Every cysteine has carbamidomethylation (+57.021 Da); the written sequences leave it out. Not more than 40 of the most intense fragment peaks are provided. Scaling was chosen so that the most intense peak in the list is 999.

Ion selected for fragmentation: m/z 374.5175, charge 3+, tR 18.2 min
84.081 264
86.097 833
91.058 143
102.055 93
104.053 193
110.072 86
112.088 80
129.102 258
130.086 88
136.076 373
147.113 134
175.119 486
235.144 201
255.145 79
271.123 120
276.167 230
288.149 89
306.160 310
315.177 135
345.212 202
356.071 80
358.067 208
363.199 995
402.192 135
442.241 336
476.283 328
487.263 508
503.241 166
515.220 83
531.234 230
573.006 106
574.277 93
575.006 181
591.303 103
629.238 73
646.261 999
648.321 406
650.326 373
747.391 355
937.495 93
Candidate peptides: {"MRNEDLSTR": "99%"}
PTMs: none
Elemental formula: C43H76N16O17S
Theoretical neutral mass: 1120.5295 Da
Precursor error: +1.0 ppm
Matched intensity: 50%
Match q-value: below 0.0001
Protein: Sugar transporter (FUT82_08705, A0A0B7GPF6)
Protein positions: 1-9
Stretches of unproven order: M1-R2
Ions assigned:
175.119 → y(1)
276.167 → y(2)
363.199 → y(3)
476.283 → y(4)
288.149 → b(2)
402.192 → b(3)
531.234 → b(4)
646.261 → b(5)
271.123 → b(2)-NH3
629.238 → b(5)-NH3
503.241 → a(4)
515.220 → internal RNED
86.097 → imm(L/I)
102.055 → imm(E)
104.053 → imm(M)
112.088 → imm(R-NH3)

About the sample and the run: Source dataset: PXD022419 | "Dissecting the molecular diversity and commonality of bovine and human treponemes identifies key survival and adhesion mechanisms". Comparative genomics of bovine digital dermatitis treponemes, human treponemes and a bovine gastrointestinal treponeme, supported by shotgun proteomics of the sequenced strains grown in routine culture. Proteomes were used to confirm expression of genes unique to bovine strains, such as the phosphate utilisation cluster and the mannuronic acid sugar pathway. Experimental condition: organism: Treponema phagedenis; material: cell pellet. The digestion used trypsin. Analysis was carried out on Q Exactive.